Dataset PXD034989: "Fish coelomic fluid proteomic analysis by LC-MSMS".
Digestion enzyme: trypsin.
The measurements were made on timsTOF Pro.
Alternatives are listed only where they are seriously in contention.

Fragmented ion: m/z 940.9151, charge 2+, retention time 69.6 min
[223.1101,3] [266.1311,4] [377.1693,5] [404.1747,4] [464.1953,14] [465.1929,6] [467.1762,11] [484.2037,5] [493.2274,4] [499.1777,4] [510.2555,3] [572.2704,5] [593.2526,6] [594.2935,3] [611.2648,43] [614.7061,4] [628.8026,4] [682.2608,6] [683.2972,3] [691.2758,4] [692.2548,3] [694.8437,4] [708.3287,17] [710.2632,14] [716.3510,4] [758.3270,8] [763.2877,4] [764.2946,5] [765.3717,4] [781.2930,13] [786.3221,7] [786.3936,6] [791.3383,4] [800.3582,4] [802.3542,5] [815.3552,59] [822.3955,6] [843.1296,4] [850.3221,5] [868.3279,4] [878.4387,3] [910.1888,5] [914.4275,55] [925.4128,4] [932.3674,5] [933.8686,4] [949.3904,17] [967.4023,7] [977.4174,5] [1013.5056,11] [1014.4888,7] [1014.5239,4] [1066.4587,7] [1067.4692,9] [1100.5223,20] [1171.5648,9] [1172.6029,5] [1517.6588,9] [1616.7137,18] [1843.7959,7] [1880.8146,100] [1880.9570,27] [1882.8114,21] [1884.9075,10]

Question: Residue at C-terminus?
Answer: Residue: lysine (K).

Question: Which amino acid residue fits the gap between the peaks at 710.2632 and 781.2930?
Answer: A gap of 71.0298 fits alanine (A), residue mass 71.0371.

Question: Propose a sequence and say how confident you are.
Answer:
1) YTSDQDASVVGFFSDDK (0.99)

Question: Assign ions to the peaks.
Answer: 377.1693 [y3]; 464.1953 [y4]; 467.1762 [b4]; 593.2526 [y5-H2O]; 611.2648 [y5]; 692.2548 [b6-H2O]; 710.2632 [b6]; 758.3270 [y6]; 763.2877 [b7-H2O]; 781.2930 [b7]; 800.3582 [y15-NH3++]; 815.3552 [y7]; 850.3221 [b8-H2O]; 868.3279 [b8]; 914.4275 [y8]; 949.3904 [b9-H2O]; 967.4023 [b9]; 1013.5056 [y9]; 1066.4587 [b10]; 1067.4692 [b10 isotope]; 1100.5223 [y10]; 1171.5648 [y11]; 1616.7137 [y15]; 1880.8146 [precursor]